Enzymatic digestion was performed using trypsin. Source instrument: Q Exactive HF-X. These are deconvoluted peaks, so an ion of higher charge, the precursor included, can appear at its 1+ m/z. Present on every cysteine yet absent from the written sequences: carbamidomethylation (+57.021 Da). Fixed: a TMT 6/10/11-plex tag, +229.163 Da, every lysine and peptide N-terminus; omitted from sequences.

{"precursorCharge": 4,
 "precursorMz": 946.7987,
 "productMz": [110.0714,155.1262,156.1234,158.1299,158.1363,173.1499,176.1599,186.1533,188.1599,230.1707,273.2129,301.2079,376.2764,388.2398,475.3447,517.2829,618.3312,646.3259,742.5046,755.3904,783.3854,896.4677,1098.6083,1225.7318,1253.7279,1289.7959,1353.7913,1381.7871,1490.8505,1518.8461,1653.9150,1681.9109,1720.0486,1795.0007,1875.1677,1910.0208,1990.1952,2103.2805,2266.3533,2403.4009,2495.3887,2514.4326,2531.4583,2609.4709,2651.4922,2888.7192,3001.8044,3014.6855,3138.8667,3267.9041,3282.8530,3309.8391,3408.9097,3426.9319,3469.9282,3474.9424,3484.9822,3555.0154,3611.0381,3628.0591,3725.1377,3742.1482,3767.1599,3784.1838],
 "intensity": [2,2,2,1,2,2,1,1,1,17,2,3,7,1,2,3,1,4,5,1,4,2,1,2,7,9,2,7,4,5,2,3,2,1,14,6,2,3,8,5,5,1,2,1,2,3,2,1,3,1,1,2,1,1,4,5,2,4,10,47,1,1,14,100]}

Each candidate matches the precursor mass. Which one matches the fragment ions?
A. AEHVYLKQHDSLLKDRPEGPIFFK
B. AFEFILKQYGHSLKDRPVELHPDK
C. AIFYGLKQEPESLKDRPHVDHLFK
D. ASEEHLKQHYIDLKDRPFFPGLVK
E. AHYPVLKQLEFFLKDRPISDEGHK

D.

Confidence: 99%
Assignments: 110.0714: immonium H | 230.1707: cleaved tag | 273.2129: a1 | 301.2079: b1 | 376.2764: y1 | 388.2398: b2 | 475.3447: y2 | 517.2829: b3 | 618.3312: a4 | 646.3259: b4 | 742.5046: y5 | 755.3904: a5 | 783.3854: b5 | 896.4677: b6 | 1225.7318: a7 | 1253.7279: b7 | 1289.7959: y9 | 1353.7913: a8 | 1381.7871: b8 | 1490.8505: a9 | 1518.8461: b9 | 1653.9150: a10 | 1681.9109: b10 | 1795.0007: b11 | 1875.1677: y12 | 1910.0208: b12 | 1990.1952: y13 | 2103.2805: y14 | 2266.3533: y15 | 2403.4009: y16 | 2495.3887: b15 | 2514.4326: y17-NH3 | 2531.4583: y17 | 2651.4922: b16 | 2888.7192: y18 | 3001.8044: y19 | 3138.8667: y20 | 3267.9041: y21 | 3309.8391: b22 | 3408.9097: b23 | 3784.1838: parent